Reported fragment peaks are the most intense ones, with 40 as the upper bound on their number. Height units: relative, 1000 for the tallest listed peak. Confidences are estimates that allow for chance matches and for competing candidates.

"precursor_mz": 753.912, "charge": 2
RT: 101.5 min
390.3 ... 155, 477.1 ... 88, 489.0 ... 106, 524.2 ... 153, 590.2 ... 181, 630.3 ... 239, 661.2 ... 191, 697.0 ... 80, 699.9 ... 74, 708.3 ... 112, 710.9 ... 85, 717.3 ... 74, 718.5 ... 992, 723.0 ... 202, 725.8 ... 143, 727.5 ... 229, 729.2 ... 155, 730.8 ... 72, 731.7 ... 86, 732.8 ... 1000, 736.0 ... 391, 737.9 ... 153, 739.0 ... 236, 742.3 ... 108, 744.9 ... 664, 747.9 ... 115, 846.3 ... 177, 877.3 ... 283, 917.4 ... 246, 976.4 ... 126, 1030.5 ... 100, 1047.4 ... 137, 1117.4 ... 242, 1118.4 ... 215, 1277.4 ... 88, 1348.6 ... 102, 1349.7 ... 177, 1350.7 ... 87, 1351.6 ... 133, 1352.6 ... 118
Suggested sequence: (+229.16)-C(+57.02)SLASEVAALTR
Confidence: almost certain
Other contenders: none close
Modifications: a TMT 6/10/11-plex tag on the N-terminus and carbamidomethylation on C1; Chemical formula: C60[13C]4H112N17[15N]O21S; Monoisotopic mass: 1505.8075 Da; Matched intensity: 33%; Taxon: Mus musculus; Observed mass: 1505.809 Da
Fragment ions: 744.9 = prec-18^2+, 877.3 = b6, 917.4 = y9, 1117.4 = y11, 630.3 = y6, 661.2 = b4, 590.2 = b3, 846.3 = y8, 1047.4 = b8, 976.4 = b7, 742.3 = y7-17, 1030.5 = y10, 477.1 = b2

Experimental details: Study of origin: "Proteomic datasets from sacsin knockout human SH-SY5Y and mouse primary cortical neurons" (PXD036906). Species: Mus musculus. Protease: trypsin. The spectra were recorded with CID fragmentation. Fragment tolerance: 0.5 m/z.